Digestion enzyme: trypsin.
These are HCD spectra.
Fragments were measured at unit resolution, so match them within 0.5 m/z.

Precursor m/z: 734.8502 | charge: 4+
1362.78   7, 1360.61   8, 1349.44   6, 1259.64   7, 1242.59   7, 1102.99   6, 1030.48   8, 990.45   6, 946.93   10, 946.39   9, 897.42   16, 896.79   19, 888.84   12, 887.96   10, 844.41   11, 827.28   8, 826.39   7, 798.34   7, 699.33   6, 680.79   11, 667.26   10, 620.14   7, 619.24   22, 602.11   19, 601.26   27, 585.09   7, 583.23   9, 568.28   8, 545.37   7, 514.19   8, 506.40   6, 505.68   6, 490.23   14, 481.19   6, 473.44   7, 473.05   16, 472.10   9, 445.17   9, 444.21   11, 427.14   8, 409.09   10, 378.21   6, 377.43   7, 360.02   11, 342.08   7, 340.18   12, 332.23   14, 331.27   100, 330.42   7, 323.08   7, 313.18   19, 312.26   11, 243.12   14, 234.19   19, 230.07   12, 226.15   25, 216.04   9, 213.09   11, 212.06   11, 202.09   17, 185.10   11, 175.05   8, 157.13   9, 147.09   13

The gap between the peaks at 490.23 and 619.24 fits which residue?
gap=129.01; residue=glutamate (E); residue mass=129.04

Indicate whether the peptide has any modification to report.
None to report.

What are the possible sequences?
QTFLEPQNSVSSEETDDNKQNTLPSK
Confidence: confident

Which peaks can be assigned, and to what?
147.09 [y1] | 234.19 [y2] | 331.27 [y3] | 444.21 [y4] | 545.37 [y5] | 330.42 [y6++] | 1259.64 [y11] | 1360.61 [y12] | 680.79 [y12++] | 946.93 [y17++] | 990.45 [y18++] | 230.07 [b2] | 490.23 [b4] | 619.24 [b5] | 844.41 [b7] | 216.04 [y2-H2O] | 313.18 [y3-H2O] | 427.14 [y4-NH3] | 1242.59 [y11-NH3] | 212.06 [b2-H2O] | 213.09 [b2-NH3] | 601.26 [b5-H2O] | 699.33 [b6-NH3] | 826.39 [b7-H2O] | 827.28 [b7-NH3] | 202.09 [a2] | 887.96 [b16-H2O++ or y16-H2O++] | 896.79 [y16++ or b16++] | 620.14 [b5 13C]

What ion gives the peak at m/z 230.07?
That's b2 at m/z 230.07, in other words the first 2 residues (QT), charge 1+.